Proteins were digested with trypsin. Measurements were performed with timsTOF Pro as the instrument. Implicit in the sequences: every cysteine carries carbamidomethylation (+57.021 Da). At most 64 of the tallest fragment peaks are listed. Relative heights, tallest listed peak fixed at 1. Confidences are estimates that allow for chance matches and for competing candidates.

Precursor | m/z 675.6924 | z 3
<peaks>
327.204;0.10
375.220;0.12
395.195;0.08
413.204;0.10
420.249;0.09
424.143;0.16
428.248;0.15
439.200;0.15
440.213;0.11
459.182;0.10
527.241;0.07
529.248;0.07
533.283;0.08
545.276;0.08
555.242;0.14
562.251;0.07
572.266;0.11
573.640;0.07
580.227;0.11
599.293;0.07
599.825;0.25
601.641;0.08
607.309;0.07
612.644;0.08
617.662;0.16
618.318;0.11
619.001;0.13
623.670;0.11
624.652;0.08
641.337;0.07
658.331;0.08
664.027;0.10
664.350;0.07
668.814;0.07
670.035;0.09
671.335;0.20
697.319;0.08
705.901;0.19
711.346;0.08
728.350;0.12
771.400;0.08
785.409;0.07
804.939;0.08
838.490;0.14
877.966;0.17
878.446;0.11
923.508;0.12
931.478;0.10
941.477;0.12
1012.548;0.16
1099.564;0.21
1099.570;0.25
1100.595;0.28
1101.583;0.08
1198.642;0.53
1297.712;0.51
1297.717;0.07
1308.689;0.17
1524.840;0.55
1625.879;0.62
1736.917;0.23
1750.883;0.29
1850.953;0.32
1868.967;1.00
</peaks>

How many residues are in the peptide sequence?
19 residues long.

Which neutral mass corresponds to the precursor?
Neutral mass: 2024.055 Da; formula: (m/z − 1.00728) × 3.

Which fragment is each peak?
y(3) 375.220, y(7) 838.490, y(9) 1012.548, y(10) 1099.570, y(11) 1198.642, y(11)^2 599.825, y(12) 1297.712, y(13)^2 705.901, y(14) 1524.840, y(15) 1625.879, y(16)^2 877.966, y(17) 1868.967, b(7) 728.350, y(15)-NH3^2 804.939, y(16)-H2O 1736.917, y(17)-H2O 1850.953, b(18)-NH3^2 931.478, internal-NIV 327.204, internal-TNIV 428.248, internal-NETN 459.182

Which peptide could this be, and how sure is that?
GVNETNIVVSSSVNHLVEK
Assignment confidence: 99%

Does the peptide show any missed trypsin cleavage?
Missed sites: 0.

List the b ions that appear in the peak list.
b7.

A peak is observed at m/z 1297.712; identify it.
The ion y(12) accounts for m/z 1297.712: the last 12 residues (VVSSSVNHLVEK), charge 1+.